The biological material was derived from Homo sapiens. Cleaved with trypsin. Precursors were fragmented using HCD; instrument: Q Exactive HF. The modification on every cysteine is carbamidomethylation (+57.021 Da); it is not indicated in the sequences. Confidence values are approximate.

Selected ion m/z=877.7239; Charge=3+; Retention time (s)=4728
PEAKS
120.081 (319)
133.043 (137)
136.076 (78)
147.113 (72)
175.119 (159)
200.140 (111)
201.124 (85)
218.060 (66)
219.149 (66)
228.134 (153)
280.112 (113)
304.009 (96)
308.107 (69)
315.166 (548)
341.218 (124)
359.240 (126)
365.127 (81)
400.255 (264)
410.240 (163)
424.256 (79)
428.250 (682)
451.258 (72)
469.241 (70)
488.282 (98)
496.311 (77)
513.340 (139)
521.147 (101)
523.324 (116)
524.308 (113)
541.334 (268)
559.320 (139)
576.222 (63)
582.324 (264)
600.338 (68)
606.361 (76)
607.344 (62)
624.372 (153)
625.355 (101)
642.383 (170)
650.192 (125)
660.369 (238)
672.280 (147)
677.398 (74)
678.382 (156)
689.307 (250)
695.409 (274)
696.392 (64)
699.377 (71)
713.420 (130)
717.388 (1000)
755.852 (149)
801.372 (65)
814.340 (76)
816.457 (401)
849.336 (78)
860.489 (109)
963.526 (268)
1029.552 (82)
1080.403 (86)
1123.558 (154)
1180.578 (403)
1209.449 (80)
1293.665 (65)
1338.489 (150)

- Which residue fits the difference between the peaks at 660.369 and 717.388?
  gap=57.019; residue=glycine (G); residue mass=57.021

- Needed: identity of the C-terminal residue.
  Arginine, written R.

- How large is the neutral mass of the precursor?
  In daltons, 2630.150, from (m/z − 1.00728) × 3.

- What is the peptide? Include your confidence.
  CFGPNICCAEELGCFVGTAEALR
Conf.: 99%

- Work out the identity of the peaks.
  {"imm F": 120.081, "a1": 133.043, "y1": 175.119, "NI-CO internal": 200.140, "GC internal": 218.060, "NI internal": 228.134, "a2": 280.112, "b2": 308.107, "y3": 359.240, "b3": 365.127, "y4": 488.282, "CCAE internal": 521.147, "y5": 559.320, "b5": 576.222, "y6": 660.369, "b6-NH3": 672.280, "b6": 689.307, "y7-H2O": 699.377, "y7": 717.388, "y8": 816.457, "b7": 849.336, "y9": 963.526, "b9": 1080.403, "y10": 1123.558, "y11": 1180.578, "b10": 1209.449, "y12": 1293.665, "b11": 1338.489}

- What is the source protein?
  Oxytocin-neurophysin 1 (OXT, P01178), residues 52 to 74.

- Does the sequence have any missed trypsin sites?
  No missed sites.

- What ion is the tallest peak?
  The peak at m/z 717.388 belongs to y7, i.e. the last 7 residues (GTAEALR), charge 1+.